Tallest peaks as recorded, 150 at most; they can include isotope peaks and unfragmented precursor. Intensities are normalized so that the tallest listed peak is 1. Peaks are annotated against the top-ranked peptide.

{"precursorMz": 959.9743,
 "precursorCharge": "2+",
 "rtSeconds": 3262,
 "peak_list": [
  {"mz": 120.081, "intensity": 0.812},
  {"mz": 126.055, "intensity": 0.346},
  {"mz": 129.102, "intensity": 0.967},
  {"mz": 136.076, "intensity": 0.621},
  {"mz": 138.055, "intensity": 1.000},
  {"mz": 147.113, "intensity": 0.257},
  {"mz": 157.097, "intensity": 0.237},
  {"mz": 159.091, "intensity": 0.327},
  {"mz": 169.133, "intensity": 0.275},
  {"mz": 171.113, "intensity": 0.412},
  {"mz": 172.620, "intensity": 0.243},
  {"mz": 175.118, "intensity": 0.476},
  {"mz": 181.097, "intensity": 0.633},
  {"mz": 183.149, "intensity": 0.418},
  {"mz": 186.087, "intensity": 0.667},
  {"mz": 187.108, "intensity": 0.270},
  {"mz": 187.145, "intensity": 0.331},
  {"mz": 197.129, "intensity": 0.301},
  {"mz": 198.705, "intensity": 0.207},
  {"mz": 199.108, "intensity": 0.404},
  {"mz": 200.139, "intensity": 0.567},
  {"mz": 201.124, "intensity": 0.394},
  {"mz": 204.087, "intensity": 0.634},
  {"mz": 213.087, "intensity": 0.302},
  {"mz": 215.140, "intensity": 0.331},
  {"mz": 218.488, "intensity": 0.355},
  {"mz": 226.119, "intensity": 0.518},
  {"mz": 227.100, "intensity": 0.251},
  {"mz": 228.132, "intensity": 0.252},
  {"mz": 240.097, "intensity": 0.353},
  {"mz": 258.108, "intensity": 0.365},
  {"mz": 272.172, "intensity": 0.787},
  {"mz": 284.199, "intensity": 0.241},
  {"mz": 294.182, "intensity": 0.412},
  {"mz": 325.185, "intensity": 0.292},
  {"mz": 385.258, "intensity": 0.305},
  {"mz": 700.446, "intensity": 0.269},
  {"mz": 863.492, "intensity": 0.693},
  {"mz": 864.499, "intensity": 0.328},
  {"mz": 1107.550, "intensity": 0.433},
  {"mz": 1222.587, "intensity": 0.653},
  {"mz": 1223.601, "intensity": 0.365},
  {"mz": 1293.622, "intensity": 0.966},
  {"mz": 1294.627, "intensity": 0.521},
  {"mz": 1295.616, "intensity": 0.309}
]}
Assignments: 175.118 is y1 +R; 272.172 is y2 +P; 385.258 is y3 +L; 700.446 is y6 +TTL; 863.492 is y7 +Y; 1107.550 is y9 +ED; 1222.587 is y10 +D; 1293.622 is y11 +A; 186.087 is b2 +GQ; 136.076 is immonium Y; 864.499 is y7 iso1; 1223.601 is y10 iso1; 1294.627 is y11 iso1
Call: GQEPTIADEDYTTLLPR
Est. probability: 0.99
PTMs: none | Elemental formula: C83H131N21O31 | Monoisotopic mass: 1917.9320 Da | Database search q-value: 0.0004

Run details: Conditions of this sample: material: conidial surface peptides (trypsin shaving); medium: potato dextrose agar. Digestion enzyme: trypsin. MS instrument: Q Exactive HF.